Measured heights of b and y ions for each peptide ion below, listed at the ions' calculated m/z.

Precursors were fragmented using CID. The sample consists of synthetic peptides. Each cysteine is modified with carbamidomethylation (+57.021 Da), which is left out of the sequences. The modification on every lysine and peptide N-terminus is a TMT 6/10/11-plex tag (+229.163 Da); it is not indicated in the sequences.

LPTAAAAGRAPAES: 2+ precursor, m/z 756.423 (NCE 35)
343.254 [999] [b1]
344.175 [373] [y7²⁺]
403.182 [67] [y4]
415.212 [27] [y9²⁺]
440.307 [27] [b2]
474.219 [40] [y5]
486.249 [27] [y11²⁺]
519.817 [453] [b9²⁺]
541.355 [173] [b3]
555.335 [240] [b10²⁺]
585.299 [93] [y13²⁺]
603.861 [93] [b11²⁺]
612.392 [146] [b4]
630.321 [53] [y6]
639.380 [160] [b12²⁺]
683.429 [253] [b5]
687.342 [133] [y7]
825.503 [80] [b7]
829.416 [120] [y9]
882.525 [53] [b8]
900.453 [120] [y10]
971.490 [67] [y11]
1038.626 [40] [b9]
1072.538 [27] [y12]
1109.663 [40] [b10]
1169.591 [813] [y13]

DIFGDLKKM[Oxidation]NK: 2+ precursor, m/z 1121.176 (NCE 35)
345.197 [40] [b1]
376.276 [60] [y1]
458.281 [60] [b2]
490.319 [80] [y2]
605.350 [50] [b3]
676.439 [20] [y5²⁺]
732.981 [450] [y6²⁺]
777.398 [519] [b5]
790.494 [30] [y7²⁺]
803.003 [40] [b8²⁺]
876.520 [30] [b9²⁺]
890.482 [70] [b6]
892.539 [80] [y9²⁺]
933.542 [70] [b10²⁺]
949.081 [999] [y10²⁺]
994.612 [70] [y4]
1247.740 [120] [b7]
1351.870 [40] [y5]
1464.954 [260] [y6]
1604.998 [40] [b8]
1637.002 [30] [y8]
1784.071 [10] [y9]
1866.076 [20] [b10]
1897.155 [30] [y10]

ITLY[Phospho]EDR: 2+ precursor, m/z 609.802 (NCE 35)
175.119 [140] [y1]
290.146 [569] [y2]
331.613 [20] [y4²⁺]
343.254 [390] [b1]
419.188 [40] [y3]
444.302 [170] [b2]
557.386 [200] [b3]
662.218 [80] [y4]
775.302 [130] [y5]
800.416 [220] [b4]
876.350 [789] [y6]
929.458 [849] [b5]
1044.485 [999] [b6]

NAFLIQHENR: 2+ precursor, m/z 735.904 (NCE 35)
289.162 [380] [y2]
344.213 [430] [b1]
398.707 [10] [y6²⁺]
415.250 [400] [b2]
418.204 [90] [y3]
455.249 [30] [y7²⁺]
527.306 [200] [b7²⁺]
528.783 [30] [y8²⁺]
555.263 [380] [y4]
562.319 [629] [b3]
564.301 [50] [y9²⁺]
591.827 [310] [b8²⁺]
648.849 [210] [b9²⁺]
675.403 [999] [b4]
683.322 [490] [y5]
788.487 [619] [b5]
796.406 [549] [y6]
909.490 [450] [y7]
916.545 [759] [b6]
1053.604 [180] [b7]
1056.558 [639] [y8]
1127.596 [410] [y9]
1182.647 [569] [b8]
1296.690 [310] [b9]

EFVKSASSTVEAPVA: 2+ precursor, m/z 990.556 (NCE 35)
604.358 [10] [b7²⁺]
647.874 [20] [b8²⁺]
686.372 [10] [y7]
688.385 [10] [y12²⁺]
698.398 [100] [b9²⁺]
747.932 [140] [b10²⁺]
773.404 [20] [y8]
812.453 [599] [b11²⁺]
847.972 [999] [b12²⁺]
860.436 [20] [y9]
896.498 [70] [b13²⁺]
931.473 [10] [y10]
946.032 [180] [b14²⁺]
962.608 [30] [b4]
1049.640 [10] [b5]
1120.677 [10] [b6]
1207.709 [10] [b7]
1395.788 [10] [b9]
1494.857 [20] [b10]
1623.899 [30] [b11]
1694.937 [80] [b12]

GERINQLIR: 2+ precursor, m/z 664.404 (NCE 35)
287.192 [50] [b1]
288.203 [80] [y2]
343.213 [20] [b4²⁺]
400.235 [50] [b5²⁺]
401.287 [40] [y3]
416.234 [180] [b2]
456.791 [300] [y7²⁺]
464.264 [90] [b6²⁺]
520.806 [270] [b7²⁺]
521.312 [20] [y8²⁺]
529.346 [160] [y4]
572.335 [100] [b3]
577.348 [430] [b8²⁺]
643.389 [999] [y5]
685.419 [20] [b4]
756.473 [150] [y6]
799.462 [120] [b5]
912.574 [90] [y7]
927.521 [50] [b6]
1040.605 [130] [b7]
1041.616 [30] [y8]
1153.689 [739] [b8]

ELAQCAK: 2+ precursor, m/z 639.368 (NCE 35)
359.213 [270] [b1]
368.205 [30] [y4²⁺]
376.276 [150] [y1]
447.313 [130] [y2]
472.297 [220] [b2]
543.334 [220] [b3]
607.344 [999] [y3]
671.393 [160] [b4]
735.402 [200] [y4]
806.439 [310] [y5]
831.423 [80] [b5]
902.460 [100] [b6]
919.523 [300] [y6]

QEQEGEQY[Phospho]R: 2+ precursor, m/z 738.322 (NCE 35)
338.129 [20] [y4²⁺]
358.229 [539] [b1]
366.639 [20] [y5²⁺]
418.149 [90] [y2]
431.161 [20] [y6²⁺]
487.271 [430] [b2]
495.190 [110] [y7²⁺]
546.207 [210] [y3]
559.711 [40] [y8²⁺]
615.330 [410] [b3]
675.250 [649] [y4]
732.271 [240] [y5]
744.373 [160] [b4]
801.394 [130] [b5]
861.314 [130] [y6]
930.437 [300] [b6]
989.372 [60] [y7]
1058.495 [200] [b7]
1118.415 [110] [y8]
1301.525 [999] [b8]

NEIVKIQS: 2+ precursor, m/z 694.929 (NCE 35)
344.213 [80] [b1]
473.256 [250] [b2]
521.837 [519] [b5²⁺]
578.379 [579] [b6²⁺]
586.340 [230] [b3]
642.408 [999] [b7²⁺]
685.408 [300] [b4]
704.450 [130] [y4]
803.519 [190] [y5]
916.603 [210] [y6]
1042.666 [30] [b5]
1045.646 [80] [y7]
1155.750 [30] [b6]

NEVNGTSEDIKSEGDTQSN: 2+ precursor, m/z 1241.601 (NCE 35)
473.256 [70] [b2]
572.324 [60] [b3]
686.367 [100] [b4]
743.389 [20] [b5]
819.886 [20] [y13²⁺]
823.443 [80] [b11²⁺]
837.322 [10] [y8]
844.436 [30] [b6]
866.960 [30] [b12²⁺]
931.468 [260] [b7]
959.992 [30] [b14²⁺]
1017.505 [999] [b15²⁺]
1060.511 [60] [b8]
1068.029 [40] [b16²⁺]
1132.058 [140] [b17²⁺]
1175.538 [569] [b9]
1194.580 [60] [y9]
1288.622 [50] [b10]
1307.664 [130] [y10]
1422.691 [40] [y11]
1638.766 [20] [y13]
1645.880 [80] [b11]
1796.835 [20] [y15]
1861.954 [10] [b13]
1910.878 [20] [y16]

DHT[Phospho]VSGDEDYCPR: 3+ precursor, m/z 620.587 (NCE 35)
241.632 [100] [b2²⁺]
272.172 [270] [y2]
298.136 [10] [y4²⁺]
332.139 [240] [b3²⁺]
345.197 [230] [b1]
381.673 [310] [b4²⁺]
420.171 [30] [y6²⁺]
425.189 [310] [b5²⁺]
432.202 [370] [y3]
453.700 [180] [b6²⁺]
477.685 [60] [y7²⁺]
482.256 [500] [b2]
506.195 [90] [y8²⁺]
511.213 [599] [b7²⁺]
549.711 [250] [y9²⁺]
575.734 [839] [b8²⁺]
595.266 [849] [y4]
599.246 [719] [y10²⁺]
633.248 [749] [b9²⁺]
663.270 [40] [b3]
689.753 [40] [y11²⁺]
710.293 [689] [y5]
714.780 [200] [b10²⁺]
758.282 [30] [y12²⁺]
762.339 [60] [b4]
794.795 [240] [b11²⁺]
839.335 [649] [y6]
843.321 [30] [b12²⁺]
849.371 [50] [b5]
906.392 [40] [b6]
954.362 [290] [y7]
1011.384 [709] [y8]
1021.419 [10] [b7]
1098.416 [999] [y9]
1197.484 [30] [y10]

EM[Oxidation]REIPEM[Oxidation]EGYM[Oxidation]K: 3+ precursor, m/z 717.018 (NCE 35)
359.213 [333] [b1]
565.789 [999] [b7²⁺]
623.288 [999] [y8²⁺]
686.374 [333] [y3]
703.828 [666] [b9²⁺]
743.396 [333] [y4]
887.388 [333] [b12²⁺]
895.920 [333] [y12²⁺]
904.476 [333] [b5]

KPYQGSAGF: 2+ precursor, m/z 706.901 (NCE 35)
223.108 [10] [y2]
294.145 [40] [y3]
488.305 [270] [b4²⁺]
516.816 [260] [b5²⁺]
560.332 [959] [b6²⁺]
566.257 [60] [y6]
587.428 [999] [b1]
595.850 [969] [b7²⁺]
624.361 [889] [b8²⁺]
684.481 [140] [b2]
826.373 [500] [y8]
847.544 [90] [b3]
975.603 [120] [b4]
1032.624 [50] [b5]
1119.656 [30] [b6]
1190.693 [10] [b7]

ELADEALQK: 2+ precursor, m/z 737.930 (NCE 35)
344.731 [70] [y4²⁺]
359.213 [310] [b1]
376.276 [569] [y1]
409.253 [10] [y5²⁺]
466.766 [10] [y6²⁺]
472.297 [210] [b2]
502.285 [70] [y7²⁺]
504.334 [230] [y2]
543.334 [190] [b3]
617.418 [210] [y3]
658.361 [999] [b4]
688.456 [529] [y4]
787.404 [320] [b5]
817.498 [709] [y5]
858.441 [480] [b6]
932.525 [240] [y6]
971.525 [350] [b7]
1003.562 [270] [y7]
1099.583 [410] [b8]
1116.646 [250] [y8]